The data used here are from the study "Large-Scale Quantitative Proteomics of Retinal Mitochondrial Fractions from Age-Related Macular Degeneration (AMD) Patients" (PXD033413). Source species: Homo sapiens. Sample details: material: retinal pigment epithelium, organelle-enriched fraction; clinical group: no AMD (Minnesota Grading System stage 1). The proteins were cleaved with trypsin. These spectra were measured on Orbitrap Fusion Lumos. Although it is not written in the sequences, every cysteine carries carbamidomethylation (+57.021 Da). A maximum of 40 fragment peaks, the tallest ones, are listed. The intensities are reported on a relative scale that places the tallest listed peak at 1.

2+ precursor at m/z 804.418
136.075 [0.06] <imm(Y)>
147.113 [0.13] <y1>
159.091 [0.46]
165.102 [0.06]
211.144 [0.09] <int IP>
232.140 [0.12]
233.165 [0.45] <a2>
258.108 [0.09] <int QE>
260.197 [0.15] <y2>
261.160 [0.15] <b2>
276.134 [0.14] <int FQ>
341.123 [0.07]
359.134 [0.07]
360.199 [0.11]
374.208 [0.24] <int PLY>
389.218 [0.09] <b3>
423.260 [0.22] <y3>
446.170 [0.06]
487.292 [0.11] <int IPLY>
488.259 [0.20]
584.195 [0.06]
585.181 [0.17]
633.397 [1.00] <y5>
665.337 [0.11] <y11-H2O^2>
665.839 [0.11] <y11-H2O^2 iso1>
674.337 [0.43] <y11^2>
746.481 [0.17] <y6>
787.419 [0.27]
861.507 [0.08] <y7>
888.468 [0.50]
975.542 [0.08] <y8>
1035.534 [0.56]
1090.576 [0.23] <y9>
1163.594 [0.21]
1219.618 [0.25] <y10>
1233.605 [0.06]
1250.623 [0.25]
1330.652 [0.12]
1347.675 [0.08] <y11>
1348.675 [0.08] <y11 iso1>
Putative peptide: LFQEDNDIPLYLK
Probability correct: 99%
Molecular formula: C75H114N16O23
Share of listed intensity explained: 57%
Backbone bonds with an ion: 10 of 12
Organism: Homo sapiens
Measured neutral mass: 1606.821 Da
Residues whose order the peaks leave open: L1-F2, P9-L10
Probably mixed in: GDWSQFTLWQQGR (2+), giving 232.140 y2 | 359.134 b3 | 360.199 y3 | 446.170 b4 | 488.259 y4 | 787.419 y6 | 888.468 y7 | 1035.534 y8 | 1163.594 y9 | 1250.623 y10